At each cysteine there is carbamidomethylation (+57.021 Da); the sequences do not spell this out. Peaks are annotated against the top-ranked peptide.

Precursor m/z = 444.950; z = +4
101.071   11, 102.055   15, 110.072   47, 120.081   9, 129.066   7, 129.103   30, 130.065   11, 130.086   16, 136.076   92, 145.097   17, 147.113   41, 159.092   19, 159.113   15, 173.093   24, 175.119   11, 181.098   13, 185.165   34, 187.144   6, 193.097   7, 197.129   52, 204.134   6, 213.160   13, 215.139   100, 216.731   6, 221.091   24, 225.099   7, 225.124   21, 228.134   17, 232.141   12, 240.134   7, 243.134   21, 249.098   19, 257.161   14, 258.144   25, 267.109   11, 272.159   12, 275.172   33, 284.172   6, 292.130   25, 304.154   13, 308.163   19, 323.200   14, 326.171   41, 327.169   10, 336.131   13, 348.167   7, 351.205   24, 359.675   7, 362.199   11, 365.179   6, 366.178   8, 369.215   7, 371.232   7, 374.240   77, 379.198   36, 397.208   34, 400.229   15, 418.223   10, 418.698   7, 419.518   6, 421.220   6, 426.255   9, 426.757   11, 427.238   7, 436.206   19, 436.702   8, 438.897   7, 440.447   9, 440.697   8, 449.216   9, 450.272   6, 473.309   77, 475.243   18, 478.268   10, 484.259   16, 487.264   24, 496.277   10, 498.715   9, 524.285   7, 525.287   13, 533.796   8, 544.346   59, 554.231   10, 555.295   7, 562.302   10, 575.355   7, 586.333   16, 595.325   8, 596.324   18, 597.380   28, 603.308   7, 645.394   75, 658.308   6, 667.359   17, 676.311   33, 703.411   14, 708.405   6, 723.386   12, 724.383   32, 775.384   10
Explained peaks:
175.119: y1 +R
232.141: y2 +G
418.223: y3 +W
475.243: y4 +G
418.698: y7^2 +HSH
498.715: y8^2 +C
554.231: y9-NH3^2
336.131: b3-H2O
449.216: b4-H2O
102.055: a1
440.447: precursor-H2O^4
440.697: precursor-NH3^4
101.071: Q immonium
110.072: H immonium
159.092: W immonium
Proposed peptides:
* ESHIWQCHSHGWGR, high, 90%
Mods: only the fixed ones | Calculated mass: 1775.7699 Da | Matched intensity: 11% | Cleavages seen: 6 of 13 | From protein: Scavenger receptor cysteine-rich type 1 protein M130 (Cd163, Q2VLH6) | Taxon: Mus musculus | Measured neutral mass: 1775.771 Da | Order not shown by the fragments: E1-Q6, H8-H10
Probable co-eluting peptide: ELTAVVQK (2+), giving y1 147.113, b2 243.134, y2 275.172, y3 374.240, y4 473.309, y5 544.346, y6 645.394

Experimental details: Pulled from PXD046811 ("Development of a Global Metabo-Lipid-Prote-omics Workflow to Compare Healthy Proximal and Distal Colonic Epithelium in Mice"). The sample was obtained from Mus musculus. The sample: genotype: wild type; health: healthy. The protein sample was treated with trypsin for digestion. Instrument: Q Exactive HF-X, HCD.